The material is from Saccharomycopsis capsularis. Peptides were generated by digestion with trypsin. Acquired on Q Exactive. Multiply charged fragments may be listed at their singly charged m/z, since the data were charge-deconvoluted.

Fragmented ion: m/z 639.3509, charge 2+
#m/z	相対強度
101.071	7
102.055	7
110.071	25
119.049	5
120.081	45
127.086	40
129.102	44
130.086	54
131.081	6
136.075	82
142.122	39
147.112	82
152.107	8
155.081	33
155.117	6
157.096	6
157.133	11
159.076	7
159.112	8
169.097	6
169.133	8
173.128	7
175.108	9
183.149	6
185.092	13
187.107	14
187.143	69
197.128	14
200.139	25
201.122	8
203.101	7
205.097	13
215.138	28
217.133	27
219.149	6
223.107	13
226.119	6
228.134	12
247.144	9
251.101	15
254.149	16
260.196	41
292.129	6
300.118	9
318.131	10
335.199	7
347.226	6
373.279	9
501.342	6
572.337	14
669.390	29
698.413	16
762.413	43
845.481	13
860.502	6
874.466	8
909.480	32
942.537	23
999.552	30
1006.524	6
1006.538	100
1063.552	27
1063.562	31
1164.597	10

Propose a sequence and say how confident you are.
ITGPFNM(ox)QIIK
Chance of being right: 99%

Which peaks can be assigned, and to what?
101.071: imm(Q) | 120.081: imm(F) | 127.086: int GP-CO | 129.102: y1-H2O | 130.086: y1-NH3 | 131.081: int TG-CO | 147.112: y1 | 155.081: int GP | 159.076: int TG | 187.143: a2 | 197.128: b2-H2O | 215.138: b2 | 254.149: b3-H2O | 260.196: y2 | 373.279: y3 | 501.342: y4 | 698.413: y6-CH4SO | 762.413: y6 | 845.481: y7-CH4SO | 909.480: y7 | 942.537: y8-CH4SO | 999.552: y9-CH4SO | 1006.538: y8 | 1063.562: y9 | 1164.597: y10